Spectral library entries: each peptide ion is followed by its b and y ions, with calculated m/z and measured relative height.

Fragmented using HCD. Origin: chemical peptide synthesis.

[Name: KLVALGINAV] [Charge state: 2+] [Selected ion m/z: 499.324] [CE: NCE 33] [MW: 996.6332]
	118.086 / 0.514 y1
	189.123 / 0.458 y2
	242.186 / 0.074 b2
	263.192 / 0.007 b5++
	291.702 / 0.025 b6++
	303.166 / 0.111 y3
	341.255 / 0.263 b3
	348.244 / 0.023 b7++
	405.266 / 0.020 b8++
	412.292 / 0.259 b4
	416.250 / 0.008 y4
	440.784 / 0.104 b9++
	473.272 / 0.011 y5
	525.376 / 0.480 b5
	582.397 / 1.000 b6
	586.356 / 0.014 y6
	657.393 / 0.010 y7
	695.481 / 0.761 b7
	809.524 / 0.727 b8
	880.561 / 0.228 b9

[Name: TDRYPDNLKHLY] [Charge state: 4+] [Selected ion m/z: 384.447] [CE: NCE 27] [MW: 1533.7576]
	182.081 / 1.000 y1
	217.082 / 0.070 b2
	295.165 / 0.159 y2
	333.847 / 0.091 y8+++
	337.205 / 0.039 y5++
	373.183 / 0.119 b3
	394.227 / 0.109 y6++
	432.224 / 0.110 y3
	440.235 / 0.096 y10+++
	451.740 / 0.040 y7++
	478.577 / 0.843 y11+++
	500.267 / 0.344 y8++
	536.246 / 0.076 b4
	560.319 / 0.131 y4
	673.403 / 0.049 y5
	748.326 / 0.046 b6
	787.446 / 0.062 y6
	902.473 / 0.037 y7
	1103.548 / 0.050 b9

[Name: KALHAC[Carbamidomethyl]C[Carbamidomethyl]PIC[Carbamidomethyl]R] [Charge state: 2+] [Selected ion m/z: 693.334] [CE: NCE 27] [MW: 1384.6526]
	175.119 / 0.174 y1
	313.223 / 0.178 b3
	450.282 / 0.414 b4
	521.319 / 0.169 b5
	537.226 / 0.707 y8++
	545.286 / 0.252 y4
	593.768 / 0.712 y9++
	629.286 / 0.560 y10++
	681.350 / 0.092 b6
	705.317 / 0.178 y5
	841.381 / 0.179 b7
	865.348 / 0.566 y6
	936.385 / 1.000 y7
	1051.518 / 0.098 b9
	1073.444 / 0.536 y8
	1211.548 / 0.114 b10
	1257.565 / 0.069 y10

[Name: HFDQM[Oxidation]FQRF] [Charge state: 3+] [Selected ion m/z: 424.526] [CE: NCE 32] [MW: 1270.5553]
	166.086 / 1.000 y1
	285.135 / 0.154 b2
	322.187 / 0.131 y2
	400.162 / 0.170 b3
	450.246 / 0.500 y3
	528.220 / 0.325 b4
	597.314 / 0.438 y4

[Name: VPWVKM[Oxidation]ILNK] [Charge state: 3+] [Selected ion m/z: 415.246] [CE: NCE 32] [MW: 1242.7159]
	147.113 / 0.785 y1
	197.128 / 0.236 b2
	261.156 / 1.000 y2
	317.683 / 0.053 y5++
	374.240 / 0.601 y3
	381.731 / 0.274 y6++
	383.208 / 0.581 b3
	431.265 / 0.408 y7++
	487.324 / 0.568 y4
	524.305 / 0.919 y8++
	572.831 / 0.742 y9++
	610.371 / 0.071 b5
	634.359 / 0.414 y5
	762.454 / 0.704 y6
	861.523 / 0.600 y7
	1047.602 / 0.160 y8

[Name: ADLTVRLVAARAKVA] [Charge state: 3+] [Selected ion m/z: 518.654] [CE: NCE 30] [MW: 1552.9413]
	187.071 / 0.251 b2
	189.123 / 0.100 y2
	300.155 / 0.053 b3
	328.690 / 0.054 b6++
	343.719 / 0.021 y7++
	385.232 / 0.038 b7++
	393.253 / 0.015 y8++
	401.203 / 0.030 b4
	434.766 / 0.021 b8++
	527.846 / 0.063 y10++
	577.380 / 0.234 y11++
	615.394 / 0.059 y6
	627.904 / 0.927 y12++
	656.373 / 0.059 b6
	683.420 / 0.507 b13++
	684.446 / 1.000 y13++
	686.431 / 0.200 y7
	732.954 / 0.176 b14++
	741.959 / 0.745 y14++
	769.457 / 0.106 b7
	785.499 / 0.028 y8
	898.583 / 0.019 y9

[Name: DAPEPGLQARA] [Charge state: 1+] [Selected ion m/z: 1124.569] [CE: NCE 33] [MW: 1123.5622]
	246.156 / 0.017 y2
	284.124 / 0.017 b3
	317.193 / 0.030 y3
	413.167 / 0.012 b4
	445.252 / 0.019 y4
	558.336 / 0.017 y5
	567.241 / 0.011 b6
	615.357 / 0.007 y6
	680.325 / 0.022 b7
	712.410 / 0.694 y7
	808.384 / 0.017 b8
	841.453 / 0.014 y8
	879.421 / 0.011 b9
	938.505 / 0.155 y9
	1009.543 / 1.000 y10
	1035.522 / 0.031 b10